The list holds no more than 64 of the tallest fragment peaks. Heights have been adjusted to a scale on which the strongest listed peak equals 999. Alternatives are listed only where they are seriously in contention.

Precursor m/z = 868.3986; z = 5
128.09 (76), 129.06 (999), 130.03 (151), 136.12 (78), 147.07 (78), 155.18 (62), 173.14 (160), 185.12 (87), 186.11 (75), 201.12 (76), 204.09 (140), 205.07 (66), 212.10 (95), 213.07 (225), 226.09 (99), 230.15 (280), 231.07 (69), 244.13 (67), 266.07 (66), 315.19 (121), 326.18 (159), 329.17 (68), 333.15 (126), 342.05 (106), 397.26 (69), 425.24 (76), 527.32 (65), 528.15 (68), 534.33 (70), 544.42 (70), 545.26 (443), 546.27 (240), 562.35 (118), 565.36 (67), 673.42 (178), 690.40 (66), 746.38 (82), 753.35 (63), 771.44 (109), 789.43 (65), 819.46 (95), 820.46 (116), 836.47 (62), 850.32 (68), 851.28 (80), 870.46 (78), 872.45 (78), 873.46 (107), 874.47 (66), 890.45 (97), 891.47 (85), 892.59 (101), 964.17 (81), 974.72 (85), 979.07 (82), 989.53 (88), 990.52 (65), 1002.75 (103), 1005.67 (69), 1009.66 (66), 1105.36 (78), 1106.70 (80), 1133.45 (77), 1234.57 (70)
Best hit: no confident match

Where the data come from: In terms of species, the sample is from Mus musculus. Data acquired on Orbitrap Fusion Lumos. Fragments were measured at unit resolution, so match them within 0.5 m/z.